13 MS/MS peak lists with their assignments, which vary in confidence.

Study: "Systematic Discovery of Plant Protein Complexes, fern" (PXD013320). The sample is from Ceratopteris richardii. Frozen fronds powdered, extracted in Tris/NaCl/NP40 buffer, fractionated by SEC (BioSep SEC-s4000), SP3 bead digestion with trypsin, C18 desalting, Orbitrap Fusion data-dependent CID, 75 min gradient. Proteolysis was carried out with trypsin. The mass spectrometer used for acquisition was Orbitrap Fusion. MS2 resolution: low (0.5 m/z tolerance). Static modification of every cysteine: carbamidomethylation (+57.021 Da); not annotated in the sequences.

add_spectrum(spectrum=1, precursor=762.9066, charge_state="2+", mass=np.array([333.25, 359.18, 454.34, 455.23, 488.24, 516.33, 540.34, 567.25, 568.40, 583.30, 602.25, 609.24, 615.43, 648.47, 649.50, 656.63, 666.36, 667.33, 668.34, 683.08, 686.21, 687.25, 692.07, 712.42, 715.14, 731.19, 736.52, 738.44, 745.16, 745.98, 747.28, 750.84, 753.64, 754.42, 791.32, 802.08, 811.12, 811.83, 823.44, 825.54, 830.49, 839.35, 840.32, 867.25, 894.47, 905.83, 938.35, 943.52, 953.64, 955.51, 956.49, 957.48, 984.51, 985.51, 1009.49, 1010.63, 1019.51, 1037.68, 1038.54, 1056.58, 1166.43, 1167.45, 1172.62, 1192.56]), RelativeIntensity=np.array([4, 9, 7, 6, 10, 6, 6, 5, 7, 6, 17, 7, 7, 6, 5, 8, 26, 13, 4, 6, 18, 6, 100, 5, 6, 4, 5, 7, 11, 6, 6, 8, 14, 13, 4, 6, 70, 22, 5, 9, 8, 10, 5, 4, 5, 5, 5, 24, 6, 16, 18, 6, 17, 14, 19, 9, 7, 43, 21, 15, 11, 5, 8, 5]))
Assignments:
333.25  y3
609.24  y5
738.44  y6
839.35  y7
1009.49  y9
1172.62  y10
692.07  y12++
516.33  b5
686.21  b7
1192.56  b11
488.24  a5
753.64  parent-H2O++
687.25  b7 M+1
840.32  y7 M+1
1010.63  y9 M+1
ID: AAPLYGLTEYIASR
Reliability: almost certain, 99%

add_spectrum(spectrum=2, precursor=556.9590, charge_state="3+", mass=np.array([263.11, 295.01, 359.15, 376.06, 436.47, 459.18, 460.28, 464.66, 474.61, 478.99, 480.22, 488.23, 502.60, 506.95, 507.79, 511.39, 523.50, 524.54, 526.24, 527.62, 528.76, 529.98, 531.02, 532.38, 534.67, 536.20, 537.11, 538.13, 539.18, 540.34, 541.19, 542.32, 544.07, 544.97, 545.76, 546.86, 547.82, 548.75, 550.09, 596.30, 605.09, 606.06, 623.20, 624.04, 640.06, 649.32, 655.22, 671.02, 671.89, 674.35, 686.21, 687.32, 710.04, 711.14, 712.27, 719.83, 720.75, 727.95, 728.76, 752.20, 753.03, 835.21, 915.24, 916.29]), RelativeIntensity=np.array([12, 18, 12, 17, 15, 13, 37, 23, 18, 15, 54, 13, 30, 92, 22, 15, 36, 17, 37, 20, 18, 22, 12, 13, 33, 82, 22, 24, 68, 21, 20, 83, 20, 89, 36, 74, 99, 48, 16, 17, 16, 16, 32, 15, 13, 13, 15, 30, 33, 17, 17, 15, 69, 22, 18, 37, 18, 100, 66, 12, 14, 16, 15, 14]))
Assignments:
359.15  y3
460.28  y4
623.20  y5
710.04  y6
526.24  y10++
532.38  b5
480.22  b10++
523.50  b11++
624.04  y5 M+1
711.14  y6 M+1
ID: VIMTSSVAAVSYTPSR
Reliability: highly likely, 90%

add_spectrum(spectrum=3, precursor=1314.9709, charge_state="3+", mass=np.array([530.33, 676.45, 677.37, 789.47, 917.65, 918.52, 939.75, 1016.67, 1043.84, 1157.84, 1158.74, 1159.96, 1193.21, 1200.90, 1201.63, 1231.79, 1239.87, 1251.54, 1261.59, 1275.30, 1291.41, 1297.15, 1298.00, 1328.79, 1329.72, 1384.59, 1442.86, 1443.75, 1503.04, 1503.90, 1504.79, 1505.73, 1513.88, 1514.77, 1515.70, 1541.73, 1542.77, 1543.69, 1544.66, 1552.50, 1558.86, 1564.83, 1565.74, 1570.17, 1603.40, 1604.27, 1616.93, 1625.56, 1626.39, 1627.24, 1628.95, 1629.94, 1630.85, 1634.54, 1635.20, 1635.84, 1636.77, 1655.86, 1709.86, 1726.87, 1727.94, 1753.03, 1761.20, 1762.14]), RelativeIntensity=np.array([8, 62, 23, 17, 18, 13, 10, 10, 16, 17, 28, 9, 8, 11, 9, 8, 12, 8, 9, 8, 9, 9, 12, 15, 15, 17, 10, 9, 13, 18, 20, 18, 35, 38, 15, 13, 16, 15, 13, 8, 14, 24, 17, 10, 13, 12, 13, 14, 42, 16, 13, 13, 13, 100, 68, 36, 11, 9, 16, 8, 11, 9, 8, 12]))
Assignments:
676.45  y6
789.47  y7
917.65  y8
1016.67  y9
1231.79  y11
1328.79  y12
1442.86  y13
1628.95  y15
1201.63  y22++
1503.04  y27++
1552.50  y28++
1541.73  b14
1655.86  b15
1726.87  b16
1513.88  b28++
1634.54  b30++
1761.20  b33++
1709.86  b16-NH3
1504.79  b28-H2O++
1625.56  b30-H2O++
1251.54  y23++ or b23++
677.37  y6 M+1
918.52  y8 M+1
1329.72  y12 M+1
1443.75  y13 M+1
1629.94  y15 M+1
ID: MGGTTQYTVNNQM(ox)VNATLM(ox)NIADNPTNVQLPGVYIK
Reliability: more likely than not, 70%
Close rivals: M(ox)GGTTQYTVNNQMVNATLM(ox)NIADNPTNVQLPGVYIK (less likely, 20%)
The doubt is over which residue is modified.

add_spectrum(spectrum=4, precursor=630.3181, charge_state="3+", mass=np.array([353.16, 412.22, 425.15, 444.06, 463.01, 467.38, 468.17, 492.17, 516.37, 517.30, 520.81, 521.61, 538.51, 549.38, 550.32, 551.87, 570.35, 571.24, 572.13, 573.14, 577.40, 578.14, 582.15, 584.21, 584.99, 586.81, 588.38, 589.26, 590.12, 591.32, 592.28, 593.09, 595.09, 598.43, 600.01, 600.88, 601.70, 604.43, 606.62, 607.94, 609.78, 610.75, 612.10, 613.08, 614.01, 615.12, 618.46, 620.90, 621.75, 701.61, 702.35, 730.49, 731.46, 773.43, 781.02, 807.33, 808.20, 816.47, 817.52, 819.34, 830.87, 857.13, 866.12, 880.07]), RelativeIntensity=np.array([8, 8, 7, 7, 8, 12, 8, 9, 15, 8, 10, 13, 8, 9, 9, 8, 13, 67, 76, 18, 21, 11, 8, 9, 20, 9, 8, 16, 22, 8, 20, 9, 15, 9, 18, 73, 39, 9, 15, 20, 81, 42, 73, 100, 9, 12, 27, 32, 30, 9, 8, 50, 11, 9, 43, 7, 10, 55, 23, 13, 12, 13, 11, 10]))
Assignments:
572.13  y5
463.01  y9++
730.49  y14++
781.02  y15++
816.47  y16++
866.12  y17++
412.22  b5-H2O
573.14  y5 M+1
ID: GTVATGFESDASGHVNLVK
Reliability: highly likely, 90%

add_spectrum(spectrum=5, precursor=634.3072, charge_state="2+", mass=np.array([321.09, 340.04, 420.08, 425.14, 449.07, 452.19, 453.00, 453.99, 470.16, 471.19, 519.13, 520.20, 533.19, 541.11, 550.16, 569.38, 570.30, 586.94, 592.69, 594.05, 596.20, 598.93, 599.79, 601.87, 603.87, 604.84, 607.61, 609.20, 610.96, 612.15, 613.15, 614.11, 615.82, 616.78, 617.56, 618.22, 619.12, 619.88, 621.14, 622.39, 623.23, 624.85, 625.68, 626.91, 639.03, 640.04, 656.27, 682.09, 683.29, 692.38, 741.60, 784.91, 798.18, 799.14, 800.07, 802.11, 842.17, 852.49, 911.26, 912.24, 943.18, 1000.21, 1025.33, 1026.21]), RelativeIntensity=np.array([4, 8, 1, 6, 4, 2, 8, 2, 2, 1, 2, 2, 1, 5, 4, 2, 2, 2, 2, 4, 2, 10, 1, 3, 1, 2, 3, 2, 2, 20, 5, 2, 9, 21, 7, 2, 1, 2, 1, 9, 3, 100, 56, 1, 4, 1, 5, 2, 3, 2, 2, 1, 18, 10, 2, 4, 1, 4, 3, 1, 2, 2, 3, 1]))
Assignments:
321.09  y3
449.07  y4
612.15  y5
798.18  y6
911.26  y7
1025.33  y8
656.27  b5
594.05  y5-H2O
340.04  b3-NH3
452.19  b4-H2O
453.00  b4-NH3
639.03  b5-NH3
802.11  b6-NH3
624.85  parent-H2O++
453.99  b4-NH3 M+1
613.15  y5 M+1
640.04  b5-NH3 M+1
799.14  y6 M+1
912.24  y7 M+1
1026.21  y8 M+1
ID: QNNLWYQSSK
Reliability: almost certain, 99%

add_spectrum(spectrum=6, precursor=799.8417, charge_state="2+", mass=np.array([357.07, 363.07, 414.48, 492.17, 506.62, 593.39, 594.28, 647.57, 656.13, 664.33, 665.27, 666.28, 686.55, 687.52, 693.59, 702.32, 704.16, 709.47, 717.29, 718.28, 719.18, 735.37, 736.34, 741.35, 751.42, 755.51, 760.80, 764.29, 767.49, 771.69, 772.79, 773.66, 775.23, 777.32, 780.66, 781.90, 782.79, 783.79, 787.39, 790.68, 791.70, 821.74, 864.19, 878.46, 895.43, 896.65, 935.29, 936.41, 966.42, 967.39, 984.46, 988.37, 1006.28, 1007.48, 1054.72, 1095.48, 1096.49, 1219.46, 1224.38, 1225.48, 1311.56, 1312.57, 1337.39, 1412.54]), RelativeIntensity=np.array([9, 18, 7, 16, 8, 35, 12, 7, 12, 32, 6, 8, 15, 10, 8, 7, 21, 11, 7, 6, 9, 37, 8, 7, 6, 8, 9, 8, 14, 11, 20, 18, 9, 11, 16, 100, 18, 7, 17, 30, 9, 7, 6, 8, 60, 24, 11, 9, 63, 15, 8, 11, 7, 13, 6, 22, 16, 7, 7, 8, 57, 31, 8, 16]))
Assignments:
363.07  y3
492.17  y4
593.39  y5
664.33  y6
735.37  y7
895.43  y8
966.42  y9
1095.48  y10
1224.38  y11
1311.56  y12
1412.54  y13
704.16  b6
864.19  b7
935.29  b8
1006.28  b9
1337.39  b12
717.29  y7-H2O
878.46  y8-NH3
357.07  b3-H2O
988.37  b9-H2O
1219.46  b11-NH3
790.68  parent-H2O++
594.28  y5 M+1
665.27  y6 M+1
736.34  y7 M+1
967.39  y9 M+1
1096.49  y10 M+1
1312.57  y12 M+1
ID: WTSEEACAATETSR
Reliability: almost certain, 99%

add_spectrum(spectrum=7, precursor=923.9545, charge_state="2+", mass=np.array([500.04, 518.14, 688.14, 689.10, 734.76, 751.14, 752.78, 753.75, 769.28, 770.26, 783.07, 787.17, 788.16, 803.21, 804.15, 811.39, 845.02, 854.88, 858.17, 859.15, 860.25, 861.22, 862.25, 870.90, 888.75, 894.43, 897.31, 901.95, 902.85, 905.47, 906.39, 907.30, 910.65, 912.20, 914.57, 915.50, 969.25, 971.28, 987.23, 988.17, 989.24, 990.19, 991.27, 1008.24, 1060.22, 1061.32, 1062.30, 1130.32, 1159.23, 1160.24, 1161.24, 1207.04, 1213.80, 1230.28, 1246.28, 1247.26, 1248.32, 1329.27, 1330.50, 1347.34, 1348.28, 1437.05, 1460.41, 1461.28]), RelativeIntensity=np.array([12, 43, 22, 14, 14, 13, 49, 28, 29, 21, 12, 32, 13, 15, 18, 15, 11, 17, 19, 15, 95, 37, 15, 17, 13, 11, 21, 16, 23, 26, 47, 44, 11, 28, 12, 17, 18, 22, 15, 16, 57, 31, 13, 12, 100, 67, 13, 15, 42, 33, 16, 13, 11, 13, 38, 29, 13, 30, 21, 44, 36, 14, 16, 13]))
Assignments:
518.14  y4
803.21  y7
860.25  y8
989.24  y9
1060.22  y10
1159.23  y11
1246.28  y12
1347.34  y13
1460.41  y14
500.04  b5
787.17  b8
858.17  b9
987.23  b10
1230.28  b13
1329.27  b14
971.28  y9-H2O
769.28  b8-H2O
969.25  b10-H2O
688.14  y6 or b7
914.57  parent-H2O++
788.16  b8 M+1
861.22  y8 M+1
990.19  y9 M+1
1061.32  y10 M+1
1160.24  y11 M+1
1247.26  y12 M+1
1348.28  y13 M+1
1461.28  y14 M+1
ID: TGEVITSVAEGDAVDIDR
Reliability: almost certain, 99%

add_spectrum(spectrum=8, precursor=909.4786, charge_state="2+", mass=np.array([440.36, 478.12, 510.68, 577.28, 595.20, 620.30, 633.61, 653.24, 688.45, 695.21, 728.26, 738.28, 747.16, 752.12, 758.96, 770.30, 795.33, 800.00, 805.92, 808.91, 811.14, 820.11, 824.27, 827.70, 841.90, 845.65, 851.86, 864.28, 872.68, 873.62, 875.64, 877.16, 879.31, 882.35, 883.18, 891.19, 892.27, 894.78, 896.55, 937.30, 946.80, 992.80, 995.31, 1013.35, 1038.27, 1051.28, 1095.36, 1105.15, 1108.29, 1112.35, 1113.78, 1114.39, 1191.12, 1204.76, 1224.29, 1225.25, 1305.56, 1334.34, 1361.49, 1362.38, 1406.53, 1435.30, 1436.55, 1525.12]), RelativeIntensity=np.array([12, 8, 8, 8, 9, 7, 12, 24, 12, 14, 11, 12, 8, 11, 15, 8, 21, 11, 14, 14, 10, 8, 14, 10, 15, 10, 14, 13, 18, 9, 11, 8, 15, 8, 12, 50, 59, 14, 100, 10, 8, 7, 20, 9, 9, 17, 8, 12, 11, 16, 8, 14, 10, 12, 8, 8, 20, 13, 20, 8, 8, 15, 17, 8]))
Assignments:
577.28  y5
1013.35  y8
1112.35  y9
1225.25  y10
851.86  y15++
995.31  y8-H2O
1095.36  y9-NH3
ID: DGPLPLIVWSYPGEFK
Reliability: highly likely, 90%

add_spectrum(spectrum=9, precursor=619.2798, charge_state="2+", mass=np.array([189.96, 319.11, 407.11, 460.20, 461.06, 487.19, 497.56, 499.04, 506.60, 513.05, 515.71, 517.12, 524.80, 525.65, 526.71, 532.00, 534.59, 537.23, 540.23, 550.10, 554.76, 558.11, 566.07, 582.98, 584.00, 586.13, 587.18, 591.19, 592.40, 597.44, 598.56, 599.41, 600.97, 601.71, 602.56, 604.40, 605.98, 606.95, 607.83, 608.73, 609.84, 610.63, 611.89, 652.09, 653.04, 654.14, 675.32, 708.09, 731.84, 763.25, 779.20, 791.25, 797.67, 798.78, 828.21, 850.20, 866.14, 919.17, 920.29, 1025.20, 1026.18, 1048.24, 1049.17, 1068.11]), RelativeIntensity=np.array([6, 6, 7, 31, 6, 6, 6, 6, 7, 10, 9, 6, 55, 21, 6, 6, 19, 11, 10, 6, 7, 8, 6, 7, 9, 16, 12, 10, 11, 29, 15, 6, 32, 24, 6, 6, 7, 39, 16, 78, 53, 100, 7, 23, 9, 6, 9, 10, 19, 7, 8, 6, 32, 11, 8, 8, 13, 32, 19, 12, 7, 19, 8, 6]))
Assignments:
537.23  y4
652.09  y5
919.17  y8
460.20  y8++
1048.24  y9
524.80  y9++
189.96  b1
319.11  b2
487.19  b4
586.13  b5
558.11  a5
653.04  y5 M+1
920.29  y8 M+1
1049.17  y9 M+1
ID: (ac)-M(ox)EPAVDYQAR
Reliability: almost certain, 98%

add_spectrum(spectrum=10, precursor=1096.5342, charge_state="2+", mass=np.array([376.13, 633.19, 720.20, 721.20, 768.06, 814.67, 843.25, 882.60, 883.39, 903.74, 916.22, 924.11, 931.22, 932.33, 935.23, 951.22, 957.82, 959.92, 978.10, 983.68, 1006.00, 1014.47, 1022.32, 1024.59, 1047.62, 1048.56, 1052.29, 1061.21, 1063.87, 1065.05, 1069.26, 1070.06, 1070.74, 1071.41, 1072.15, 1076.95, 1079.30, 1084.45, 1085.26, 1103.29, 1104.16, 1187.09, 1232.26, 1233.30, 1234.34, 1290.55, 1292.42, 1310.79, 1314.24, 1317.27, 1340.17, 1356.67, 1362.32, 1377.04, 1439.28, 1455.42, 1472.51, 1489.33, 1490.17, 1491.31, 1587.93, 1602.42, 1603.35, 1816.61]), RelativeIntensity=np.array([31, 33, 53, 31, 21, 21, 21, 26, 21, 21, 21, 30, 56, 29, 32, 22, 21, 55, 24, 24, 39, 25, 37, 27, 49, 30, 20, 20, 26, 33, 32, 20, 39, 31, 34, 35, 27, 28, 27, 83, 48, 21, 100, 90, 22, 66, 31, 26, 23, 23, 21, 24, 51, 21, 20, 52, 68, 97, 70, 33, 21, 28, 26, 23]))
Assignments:
376.13  y3
633.19  y5
720.20  y6
1006.00  y9
1103.29  y10
1232.26  y11
1489.33  y13
1602.42  y14
1314.24  b11
1472.51  b13
1816.61  b16
1071.41  b9-H2O
721.20  y6 M+1
1104.16  y10 M+1
1233.30  y11 M+1
1490.17  y13 M+1
1603.35  y14 M+1
ID: LFSELIQEEPQSASAWSNR
Reliability: almost certain, 99%

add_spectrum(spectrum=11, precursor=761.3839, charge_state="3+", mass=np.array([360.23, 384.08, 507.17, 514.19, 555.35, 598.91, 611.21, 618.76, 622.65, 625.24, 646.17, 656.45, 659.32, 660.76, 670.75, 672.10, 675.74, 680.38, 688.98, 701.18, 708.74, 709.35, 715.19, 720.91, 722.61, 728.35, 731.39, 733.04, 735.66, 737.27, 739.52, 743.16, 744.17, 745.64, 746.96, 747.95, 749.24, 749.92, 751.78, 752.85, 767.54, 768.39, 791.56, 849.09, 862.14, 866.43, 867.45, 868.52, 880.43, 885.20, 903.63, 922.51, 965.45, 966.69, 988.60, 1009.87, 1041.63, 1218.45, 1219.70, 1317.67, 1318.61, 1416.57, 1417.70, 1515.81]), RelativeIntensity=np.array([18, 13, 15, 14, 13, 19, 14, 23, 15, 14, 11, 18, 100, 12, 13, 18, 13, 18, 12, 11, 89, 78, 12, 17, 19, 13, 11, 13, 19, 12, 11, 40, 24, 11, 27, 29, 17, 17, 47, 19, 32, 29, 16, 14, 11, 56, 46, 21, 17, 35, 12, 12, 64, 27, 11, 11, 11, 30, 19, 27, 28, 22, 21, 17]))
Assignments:
555.35  y4
767.54  y6
866.43  y7
965.45  y8
885.20  y15++
514.19  b5
1218.45  b11
1317.67  b12
659.32  b12++
1416.57  b13
708.74  b13++
1515.81  b14
749.24  y6-H2O or b14-H2O++
1417.70  b13 M+1
ID: LADTLASYGYYVVVPDFFNK
Reliability: highly likely, 90%

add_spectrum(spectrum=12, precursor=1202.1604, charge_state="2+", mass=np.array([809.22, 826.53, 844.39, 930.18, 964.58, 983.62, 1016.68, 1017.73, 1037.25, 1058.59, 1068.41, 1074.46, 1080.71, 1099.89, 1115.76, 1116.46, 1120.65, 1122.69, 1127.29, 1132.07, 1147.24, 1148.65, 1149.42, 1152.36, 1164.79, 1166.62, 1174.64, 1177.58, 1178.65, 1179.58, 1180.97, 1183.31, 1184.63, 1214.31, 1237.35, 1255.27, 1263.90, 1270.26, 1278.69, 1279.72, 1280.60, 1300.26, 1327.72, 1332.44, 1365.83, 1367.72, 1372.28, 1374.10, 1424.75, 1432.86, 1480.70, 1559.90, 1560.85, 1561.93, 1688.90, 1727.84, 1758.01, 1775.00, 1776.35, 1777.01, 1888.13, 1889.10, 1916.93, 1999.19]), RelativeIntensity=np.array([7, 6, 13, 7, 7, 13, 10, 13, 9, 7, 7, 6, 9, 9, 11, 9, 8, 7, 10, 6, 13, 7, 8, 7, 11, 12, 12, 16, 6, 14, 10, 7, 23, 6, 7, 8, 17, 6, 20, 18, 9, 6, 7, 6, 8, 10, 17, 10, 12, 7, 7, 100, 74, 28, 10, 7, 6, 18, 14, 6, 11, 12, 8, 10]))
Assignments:
1016.68  y10
1115.76  y11
1278.69  y12
1559.90  y15
1775.00  y17
1888.13  y18
844.39  b8
1758.01  y17-NH3
826.53  b8-H2O
1727.84  b17-H2O
1279.72  y12 M+1
1560.85  y15 M+1
1889.10  y18 M+1
ID: LDSTVISQPAIYVSSLAAVEALR
Reliability: highly likely, 90%

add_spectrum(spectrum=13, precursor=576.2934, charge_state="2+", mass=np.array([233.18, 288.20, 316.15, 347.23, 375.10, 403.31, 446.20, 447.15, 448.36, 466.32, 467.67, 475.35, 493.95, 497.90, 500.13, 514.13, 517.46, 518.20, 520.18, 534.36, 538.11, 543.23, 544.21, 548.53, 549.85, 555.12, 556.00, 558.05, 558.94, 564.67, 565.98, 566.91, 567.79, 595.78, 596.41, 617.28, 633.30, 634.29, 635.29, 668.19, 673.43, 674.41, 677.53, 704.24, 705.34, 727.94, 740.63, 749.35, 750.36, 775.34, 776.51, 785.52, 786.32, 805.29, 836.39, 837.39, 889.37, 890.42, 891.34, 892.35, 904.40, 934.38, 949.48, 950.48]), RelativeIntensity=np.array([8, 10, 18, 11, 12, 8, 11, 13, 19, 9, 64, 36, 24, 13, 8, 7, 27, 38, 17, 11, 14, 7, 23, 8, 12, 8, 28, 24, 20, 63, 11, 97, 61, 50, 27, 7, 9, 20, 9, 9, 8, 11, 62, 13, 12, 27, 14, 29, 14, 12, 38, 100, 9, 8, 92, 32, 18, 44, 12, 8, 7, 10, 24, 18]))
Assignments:
347.23  y3
448.36  y4
634.29  y6
749.35  y7
836.39  y8
949.48  y9
475.35  y9++
316.15  b3
403.31  b4
518.20  b5
704.24  b7
805.29  b8
617.28  y6-NH3
500.13  b5-H2O
288.20  a3
375.10  a4 or y7++
566.91  parent-H2O++
635.29  y6 M+1
750.36  y7 M+1
837.39  y8 M+1
950.48  y9 M+1
ID: SDISDSVTSIK
Reliability: almost certain, 99%